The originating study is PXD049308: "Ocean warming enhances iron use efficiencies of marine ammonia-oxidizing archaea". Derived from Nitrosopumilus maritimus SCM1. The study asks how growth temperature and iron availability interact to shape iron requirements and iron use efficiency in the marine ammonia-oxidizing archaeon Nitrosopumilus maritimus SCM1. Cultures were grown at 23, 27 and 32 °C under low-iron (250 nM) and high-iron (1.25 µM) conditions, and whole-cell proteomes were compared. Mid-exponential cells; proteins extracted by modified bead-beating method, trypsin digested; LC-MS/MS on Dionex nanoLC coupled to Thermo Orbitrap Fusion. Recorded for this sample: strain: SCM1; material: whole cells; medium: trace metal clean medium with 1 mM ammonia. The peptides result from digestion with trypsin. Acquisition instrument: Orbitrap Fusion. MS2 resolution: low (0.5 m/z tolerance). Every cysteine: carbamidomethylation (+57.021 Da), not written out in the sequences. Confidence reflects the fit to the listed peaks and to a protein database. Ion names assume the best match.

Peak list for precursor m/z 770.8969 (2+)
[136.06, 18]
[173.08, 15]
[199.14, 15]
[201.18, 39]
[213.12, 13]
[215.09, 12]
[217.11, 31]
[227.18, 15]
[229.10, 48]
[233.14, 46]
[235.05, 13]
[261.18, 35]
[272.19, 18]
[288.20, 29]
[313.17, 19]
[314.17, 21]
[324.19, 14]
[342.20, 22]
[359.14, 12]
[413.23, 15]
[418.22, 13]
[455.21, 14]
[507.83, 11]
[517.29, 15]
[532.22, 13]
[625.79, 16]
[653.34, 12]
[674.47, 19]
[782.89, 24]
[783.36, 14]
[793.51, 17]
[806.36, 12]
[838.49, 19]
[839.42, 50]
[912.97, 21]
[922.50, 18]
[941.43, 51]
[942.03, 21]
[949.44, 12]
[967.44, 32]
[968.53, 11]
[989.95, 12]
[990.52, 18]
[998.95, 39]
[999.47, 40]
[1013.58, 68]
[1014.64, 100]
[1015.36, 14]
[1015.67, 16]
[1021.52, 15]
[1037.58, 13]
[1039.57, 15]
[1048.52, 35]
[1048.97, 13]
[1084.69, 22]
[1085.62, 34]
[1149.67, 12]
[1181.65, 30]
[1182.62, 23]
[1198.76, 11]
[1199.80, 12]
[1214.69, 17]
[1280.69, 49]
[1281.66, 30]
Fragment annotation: 233.14: a2, 261.18: b2, 272.19: y2, 342.20: b3-H2O or y3-NH3, 359.14: y3, 653.34: y5, 838.49: y7, 949.44: y8-H2O, 967.44: y8, 968.53: y8 iso1, 1181.65: y10, 1280.69: y11, 1281.66: y11 iso1
Top hit: FIVDVENAFFSPR (firm, 99%)
Modifications: none | Theoretical neutral mass: 1539.7722 Da | Matched intensity: 22% | Bonds covered: 7 of 12 | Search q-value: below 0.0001 | Taxon: Nitrosopumilus maritimus | Precursor neutral mass: 1539.779 Da | Order not shown by the fragments: F1-I2, D4-V5, N7-A8, P12-R13